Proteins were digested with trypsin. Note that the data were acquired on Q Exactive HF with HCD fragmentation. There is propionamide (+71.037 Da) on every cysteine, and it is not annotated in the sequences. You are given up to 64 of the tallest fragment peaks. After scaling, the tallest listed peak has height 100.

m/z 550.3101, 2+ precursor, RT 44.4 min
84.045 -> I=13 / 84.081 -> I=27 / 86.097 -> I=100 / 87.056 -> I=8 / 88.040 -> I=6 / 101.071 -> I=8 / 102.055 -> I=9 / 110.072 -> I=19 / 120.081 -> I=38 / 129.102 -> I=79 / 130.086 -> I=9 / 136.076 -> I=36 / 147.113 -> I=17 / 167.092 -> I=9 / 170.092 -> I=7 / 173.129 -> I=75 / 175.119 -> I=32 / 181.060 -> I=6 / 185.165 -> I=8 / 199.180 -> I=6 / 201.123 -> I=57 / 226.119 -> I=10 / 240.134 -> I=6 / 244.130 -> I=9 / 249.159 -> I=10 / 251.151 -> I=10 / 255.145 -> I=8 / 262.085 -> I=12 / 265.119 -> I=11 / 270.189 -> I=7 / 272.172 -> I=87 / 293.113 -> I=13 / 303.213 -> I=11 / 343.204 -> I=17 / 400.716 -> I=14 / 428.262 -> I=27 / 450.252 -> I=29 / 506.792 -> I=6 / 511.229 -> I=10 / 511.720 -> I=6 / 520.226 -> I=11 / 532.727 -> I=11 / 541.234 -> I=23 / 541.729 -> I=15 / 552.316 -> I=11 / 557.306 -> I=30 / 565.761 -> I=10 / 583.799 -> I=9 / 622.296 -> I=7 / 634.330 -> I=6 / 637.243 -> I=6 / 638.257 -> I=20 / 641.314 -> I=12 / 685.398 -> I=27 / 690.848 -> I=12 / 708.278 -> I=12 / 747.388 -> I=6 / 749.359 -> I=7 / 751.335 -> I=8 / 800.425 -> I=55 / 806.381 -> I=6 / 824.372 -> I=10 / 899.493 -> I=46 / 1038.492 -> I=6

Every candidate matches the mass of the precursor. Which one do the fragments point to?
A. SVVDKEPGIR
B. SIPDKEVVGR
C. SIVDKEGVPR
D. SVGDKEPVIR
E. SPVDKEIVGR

SIVDKEGVPR, listed as C. Matched b and y ions by option: 2 for A, 5 for B, 12 for C, 3 for D and 2 for E.

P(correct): 0.99
Annotation: imm(E-H2O) 84.045, imm(K-NH3) 84.081, imm(L/I) 86.097, imm(D) 88.040, imm(E) 102.055, a2 173.129, y1 175.119, b2 201.123, internal DK 244.130, y2-NH3 255.145, y2 272.172, y6++ 343.204, y7++ 400.716, y4 428.262, y8++ 450.252, y9++ 506.792, y5 557.306, y6 685.398, y7 800.425, y8 899.493